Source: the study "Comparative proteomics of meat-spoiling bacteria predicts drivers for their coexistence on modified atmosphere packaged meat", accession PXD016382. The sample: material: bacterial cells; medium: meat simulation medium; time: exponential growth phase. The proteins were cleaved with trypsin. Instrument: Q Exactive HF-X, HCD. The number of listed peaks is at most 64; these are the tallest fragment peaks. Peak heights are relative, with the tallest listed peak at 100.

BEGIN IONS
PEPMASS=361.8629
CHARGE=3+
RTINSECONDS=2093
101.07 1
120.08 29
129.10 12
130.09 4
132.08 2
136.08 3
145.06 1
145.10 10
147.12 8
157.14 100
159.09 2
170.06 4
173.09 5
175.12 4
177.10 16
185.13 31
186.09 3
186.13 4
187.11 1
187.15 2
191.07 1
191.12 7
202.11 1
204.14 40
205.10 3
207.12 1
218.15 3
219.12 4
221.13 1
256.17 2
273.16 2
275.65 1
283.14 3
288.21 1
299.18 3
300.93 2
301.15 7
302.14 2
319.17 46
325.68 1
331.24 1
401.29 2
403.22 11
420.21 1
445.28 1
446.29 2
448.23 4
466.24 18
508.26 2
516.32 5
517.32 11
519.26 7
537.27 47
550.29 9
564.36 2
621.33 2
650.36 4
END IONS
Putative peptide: WIHVAGTN[Deamidated]GK
Est. probability: 98%
PTMs: deamidation on N8 | Calculated monoisotopic mass: 1082.5509 Da | Precursor error: +14.7 ppm | Share of listed intensity explained: 24% | Cleavages seen: 4 of 9 | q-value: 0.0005 | Measured neutral mass: 1082.567 Da | Order not fixed by the main ion series: W1-G6
Fragment matches: y1 147.12 | y2 204.14 | y3 319.17 | y4 420.21 | y1-H2O 129.10 | y1-NH3 130.09 | y2-NH3 187.11 | y3-H2O 301.15 | y3-NH3 302.14 | immonium W 159.09